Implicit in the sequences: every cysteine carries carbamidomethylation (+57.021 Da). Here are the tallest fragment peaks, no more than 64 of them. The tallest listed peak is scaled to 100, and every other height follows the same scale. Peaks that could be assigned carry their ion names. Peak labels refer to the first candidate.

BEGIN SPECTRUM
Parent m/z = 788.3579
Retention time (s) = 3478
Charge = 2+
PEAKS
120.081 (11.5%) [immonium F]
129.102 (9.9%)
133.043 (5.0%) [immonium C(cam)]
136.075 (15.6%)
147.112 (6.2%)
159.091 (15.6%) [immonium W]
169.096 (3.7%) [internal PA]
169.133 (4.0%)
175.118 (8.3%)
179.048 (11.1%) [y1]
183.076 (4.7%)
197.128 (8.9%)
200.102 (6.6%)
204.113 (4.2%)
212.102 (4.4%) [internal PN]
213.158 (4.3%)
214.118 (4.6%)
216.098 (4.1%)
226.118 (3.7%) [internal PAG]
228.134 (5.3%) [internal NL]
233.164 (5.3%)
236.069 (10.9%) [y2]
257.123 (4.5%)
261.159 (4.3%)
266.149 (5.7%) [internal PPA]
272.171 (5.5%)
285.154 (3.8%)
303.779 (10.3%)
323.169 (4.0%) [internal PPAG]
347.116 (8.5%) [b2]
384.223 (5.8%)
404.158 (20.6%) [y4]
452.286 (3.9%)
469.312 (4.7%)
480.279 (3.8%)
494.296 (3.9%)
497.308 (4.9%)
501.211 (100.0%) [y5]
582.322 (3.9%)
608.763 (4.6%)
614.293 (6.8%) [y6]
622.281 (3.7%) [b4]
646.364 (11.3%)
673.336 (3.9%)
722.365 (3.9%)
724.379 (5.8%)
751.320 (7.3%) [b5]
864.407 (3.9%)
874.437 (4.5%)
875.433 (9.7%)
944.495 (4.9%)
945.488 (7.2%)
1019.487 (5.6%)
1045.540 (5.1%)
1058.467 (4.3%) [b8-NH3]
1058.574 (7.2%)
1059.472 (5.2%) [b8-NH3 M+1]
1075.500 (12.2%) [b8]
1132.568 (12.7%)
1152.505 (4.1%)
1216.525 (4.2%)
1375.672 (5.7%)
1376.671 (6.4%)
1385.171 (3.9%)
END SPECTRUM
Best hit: WCFKEPNLPPAGC (0.99)
Modifications: only the fixed ones; Formula: C71H102N18O19S2; Bonds covered: 8 of 12; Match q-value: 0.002; From protein: Trefoil factor 2-like (LOC116305200, A0A6P8IY78); Protein positions: 119-131; Observed mass: 1574.701 Da; Order not shown by the fragments: W1-C2, F3-K4, P6-N7, P10-A11

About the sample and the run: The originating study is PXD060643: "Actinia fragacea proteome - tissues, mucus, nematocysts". This sample is of Actinia fragacea origin. The sample: material: nematocysts; extract: SDT buffer protein extract, trypsin digest. Proteolytic enzyme: trypsin. The peptides were measured on Q Exactive HF.